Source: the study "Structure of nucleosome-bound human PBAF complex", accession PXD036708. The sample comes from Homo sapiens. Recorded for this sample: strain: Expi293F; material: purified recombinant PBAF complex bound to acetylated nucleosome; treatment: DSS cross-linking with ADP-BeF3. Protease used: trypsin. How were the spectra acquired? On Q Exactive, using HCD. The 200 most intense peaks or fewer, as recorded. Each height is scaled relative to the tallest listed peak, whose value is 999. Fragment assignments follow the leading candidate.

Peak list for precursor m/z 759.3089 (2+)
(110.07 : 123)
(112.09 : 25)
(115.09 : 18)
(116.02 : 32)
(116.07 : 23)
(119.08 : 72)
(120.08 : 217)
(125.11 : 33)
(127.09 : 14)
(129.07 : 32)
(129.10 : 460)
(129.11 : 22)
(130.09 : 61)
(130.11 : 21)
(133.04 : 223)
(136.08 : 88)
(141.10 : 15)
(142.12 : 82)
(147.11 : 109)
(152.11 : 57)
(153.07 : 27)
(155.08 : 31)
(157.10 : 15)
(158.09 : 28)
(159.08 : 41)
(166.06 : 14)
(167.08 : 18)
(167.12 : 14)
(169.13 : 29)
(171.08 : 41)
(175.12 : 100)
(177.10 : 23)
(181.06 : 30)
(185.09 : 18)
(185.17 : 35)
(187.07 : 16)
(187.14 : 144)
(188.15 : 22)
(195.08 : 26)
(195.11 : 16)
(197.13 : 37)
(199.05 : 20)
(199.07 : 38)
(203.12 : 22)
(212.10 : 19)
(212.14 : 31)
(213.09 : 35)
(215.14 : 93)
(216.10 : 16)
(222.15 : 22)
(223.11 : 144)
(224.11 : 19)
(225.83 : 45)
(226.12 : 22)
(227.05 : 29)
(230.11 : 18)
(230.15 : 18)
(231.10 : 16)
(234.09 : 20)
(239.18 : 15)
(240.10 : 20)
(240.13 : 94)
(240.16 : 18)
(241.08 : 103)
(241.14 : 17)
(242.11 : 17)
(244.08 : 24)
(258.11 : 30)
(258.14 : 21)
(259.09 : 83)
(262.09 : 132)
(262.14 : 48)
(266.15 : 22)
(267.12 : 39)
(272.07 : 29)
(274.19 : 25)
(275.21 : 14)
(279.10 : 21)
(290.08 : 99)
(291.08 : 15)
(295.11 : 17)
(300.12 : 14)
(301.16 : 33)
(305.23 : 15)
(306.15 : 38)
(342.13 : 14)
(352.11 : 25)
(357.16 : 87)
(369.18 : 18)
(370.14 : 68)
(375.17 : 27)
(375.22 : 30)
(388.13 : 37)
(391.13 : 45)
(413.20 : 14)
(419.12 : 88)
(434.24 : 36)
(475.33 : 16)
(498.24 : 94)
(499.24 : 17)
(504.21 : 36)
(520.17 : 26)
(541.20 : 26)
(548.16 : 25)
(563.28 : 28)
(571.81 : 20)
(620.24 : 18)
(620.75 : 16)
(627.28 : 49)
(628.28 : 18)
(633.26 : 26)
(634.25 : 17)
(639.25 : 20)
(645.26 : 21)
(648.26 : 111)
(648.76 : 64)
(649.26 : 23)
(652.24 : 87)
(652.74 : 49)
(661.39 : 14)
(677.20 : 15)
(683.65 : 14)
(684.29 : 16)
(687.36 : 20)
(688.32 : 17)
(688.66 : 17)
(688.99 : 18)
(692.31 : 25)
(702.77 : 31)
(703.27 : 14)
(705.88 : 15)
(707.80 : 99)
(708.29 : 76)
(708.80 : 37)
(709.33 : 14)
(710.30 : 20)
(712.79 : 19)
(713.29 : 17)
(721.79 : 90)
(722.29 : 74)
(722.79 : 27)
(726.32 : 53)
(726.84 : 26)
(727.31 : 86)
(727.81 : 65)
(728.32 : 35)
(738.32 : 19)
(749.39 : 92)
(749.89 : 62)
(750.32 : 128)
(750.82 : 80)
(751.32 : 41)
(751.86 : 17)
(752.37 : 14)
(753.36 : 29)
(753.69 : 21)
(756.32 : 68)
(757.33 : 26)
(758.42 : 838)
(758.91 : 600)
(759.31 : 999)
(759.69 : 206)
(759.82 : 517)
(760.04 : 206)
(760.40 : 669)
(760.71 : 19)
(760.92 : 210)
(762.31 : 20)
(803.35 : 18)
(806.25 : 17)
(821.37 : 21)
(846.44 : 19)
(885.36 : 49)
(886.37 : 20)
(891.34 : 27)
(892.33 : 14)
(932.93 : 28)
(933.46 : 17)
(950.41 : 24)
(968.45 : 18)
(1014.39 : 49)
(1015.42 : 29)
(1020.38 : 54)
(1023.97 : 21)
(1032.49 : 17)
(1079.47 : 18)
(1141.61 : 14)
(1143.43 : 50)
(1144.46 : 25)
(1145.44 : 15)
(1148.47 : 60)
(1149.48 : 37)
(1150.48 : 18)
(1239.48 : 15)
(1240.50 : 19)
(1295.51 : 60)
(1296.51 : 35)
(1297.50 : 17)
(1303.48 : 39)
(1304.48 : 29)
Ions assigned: immonium F at 120.08 | immonium C(cam) at 133.04 | a_2 at 187.14 | a_2 13C at 188.15 | b_2-H2O at 197.13 | b_2 at 215.14 | y_2 at 223.11 | y_2 13C at 224.11 | y_3-CH4SO at 306.15 | b_3-H2O at 357.16 | y_3 at 370.14 | b_3 at 375.17 | int(EEE) at 388.13 | int(TC[Carbamidomethyl]E) at 391.13 | int(C[Carbamidomethyl]EE) at 419.12 | y_4-CH4SO at 434.24 | y_4 at 498.24 | y_4 13C at 499.24 | b_4 at 504.21 | int(TC[Carbamidomethyl]EE) at 520.17 | int(C[Carbamidomethyl]EEE) at 548.16 | y_5-CH4SO at 563.28 | y_10-CH4SO 2+ at 620.24 | y_10-CH4SO 2+ 13C at 620.75 | y_5 at 627.28 | y_5 13C at 628.28 | b_5 at 633.26 | b_10-H2O 2+ at 639.25 | b_10 2+ at 648.26 | b_10 2+ 13C at 648.76 | b_10 2+ 13C2 at 649.26 | y_10 2+ at 652.24 | y_10 2+ 13C at 652.74 | y_11 2+ at 702.77 | y_11 2+ 13C at 703.27 | b_11-H2O 2+ at 712.79 | b_11-H2O 2+ 13C at 713.29 | b_11 2+ at 721.79 | precursor-CH4SO 2+ at 727.31 | precursor-CH4SO 2+ 13C at 727.81 | y_6-H2O at 738.32 | y_6 at 756.32 | y_6 13C at 757.33 | precursor 2+ at 759.31 | precursor 2+ 13C at 759.82 | b_6 at 762.31 | y_7-CH4SO at 821.37 | y_7 at 885.36 | b_7 at 891.34 | b_7 13C at 892.33 | y_8-CH4SO at 950.41 | b_8 at 1020.38 | b_9 at 1148.47 | b_9 13C at 1149.48 | b_9 13C2 at 1150.48 | y_10-CH4SO at 1239.48 | y_10-CH4SO 13C at 1240.50 | b_10 at 1295.51 | b_10 13C at 1296.51 | b_10 13C2 at 1297.50 | y_10 at 1303.48 | y_10 13C at 1304.48
Candidates:
- LTC[Carbamidomethyl]EEEEEKM[Oxidation]FG, 99%
Modifications: carbamidomethylation on C3 and oxidation on M10
Monoisotopic mass: 1516.6062 Da
Explained intensity: 37%
Backbone bonds with an ion: 11 of 11
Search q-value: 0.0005
Organism: Homo sapiens
Observed mass: 1516.603 Da
Peptide ends: one end was not made by the enzyme